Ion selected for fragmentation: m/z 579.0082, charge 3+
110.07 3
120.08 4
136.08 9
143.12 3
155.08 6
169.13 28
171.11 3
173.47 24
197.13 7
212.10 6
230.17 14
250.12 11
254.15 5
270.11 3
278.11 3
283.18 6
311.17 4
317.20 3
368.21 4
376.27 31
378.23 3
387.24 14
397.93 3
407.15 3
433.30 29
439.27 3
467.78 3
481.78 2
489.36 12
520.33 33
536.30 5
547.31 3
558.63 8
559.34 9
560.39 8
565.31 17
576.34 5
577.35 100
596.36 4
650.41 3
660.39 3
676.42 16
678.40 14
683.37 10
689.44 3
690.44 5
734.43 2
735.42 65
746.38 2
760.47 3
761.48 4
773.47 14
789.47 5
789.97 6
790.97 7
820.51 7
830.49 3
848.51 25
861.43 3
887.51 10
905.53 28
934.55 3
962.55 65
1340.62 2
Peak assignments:
376.27 → y1
433.30 → y2
520.33 → y3
577.35 → y4
676.42 → y5
773.47 → y6
387.24 → y6^2
830.49 → y7
887.51 → y8
317.20 → b1
565.31 → b3
678.40 → b4
735.42 → b5
848.51 → b6
905.53 → b7
962.55 → b8
559.34 → y4-18
378.23 → y6-18^2
547.31 → b3-18
660.39 → b4-18
650.41 → a4
820.51 → a6
934.55 → a8
143.12 → int(IG-28)
155.08 → int(GP)
169.13 → int(PV-28)
171.11 → int(IG)
197.13 → int(PV)
212.10 → int(GGP)
254.15 → int(GPV)
311.17 → int(GGPV)
120.08 → F immonium
230.17 → intact tag
Assignment: [TMT6plex]-SFTIGIGGPVGSGK[TMT6plex]
Confidence: confident, 99%
Modifications: a TMT 6/10/11-plex tag on the N-terminus and a TMT 6/10/11-plex tag on K14; Elemental formula: C73[13C]8H133N17[15N]2O22; Matched intensity: 77%; Species: Chaetomium thermophilum; Observed mass: 1734.003 Da; Order not fixed by the main ion series: F2-T3

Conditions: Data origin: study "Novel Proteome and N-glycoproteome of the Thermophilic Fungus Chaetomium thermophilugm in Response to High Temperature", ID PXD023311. The specimen is from Thermochaetoides thermophila. The sample: strain: CGMCC 3.17990; material: mycelium; medium: CCM medium; time: 3 days growth; temperature: 30, 50 and 55 °C mixed in one TMT set; fraction: 10. Cleavage enzyme: trypsin. Fragment spectra were generated by HCD and measured on Q Exactive Plus.